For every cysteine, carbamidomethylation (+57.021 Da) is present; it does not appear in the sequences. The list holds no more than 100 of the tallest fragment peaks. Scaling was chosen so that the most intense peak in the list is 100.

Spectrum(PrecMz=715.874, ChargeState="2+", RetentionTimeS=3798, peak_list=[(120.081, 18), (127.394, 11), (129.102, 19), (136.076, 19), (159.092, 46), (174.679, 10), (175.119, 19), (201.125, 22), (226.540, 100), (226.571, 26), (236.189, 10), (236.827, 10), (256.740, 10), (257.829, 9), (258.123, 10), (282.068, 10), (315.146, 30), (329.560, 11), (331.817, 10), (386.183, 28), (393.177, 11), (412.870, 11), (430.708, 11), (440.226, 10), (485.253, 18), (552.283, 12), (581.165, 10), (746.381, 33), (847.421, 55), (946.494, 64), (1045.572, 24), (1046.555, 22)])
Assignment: GAWAVVTGASEGIGR
Match confidence: high
Modifications: none | Chemical formula: C62H99N19O20 | Intensity explained: 50% | Source protein: Very-long-chain 3-oxoacyl-CoA reductase (FOMPIDRAFT_158220, S8F3G4) | Observed mass: 1429.733 Da
Fragment ions: 175.119: y1 +R | 746.381: y8 | 847.421: y9 +T | 946.494: y10 +V | 1045.572: y11 +V | 315.146: b3 +GAW | 386.183: b4 +A | 485.253: b5 +V | 201.125: int. VT | 258.123: int. AW | 159.092: W immonium

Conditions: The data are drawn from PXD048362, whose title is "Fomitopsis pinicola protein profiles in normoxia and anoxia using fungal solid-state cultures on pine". The biological material was derived from Fomitopsis pinicola. enzyme=trypsin. The mass spectrometer used for acquisition was Orbitrap Exploris 480.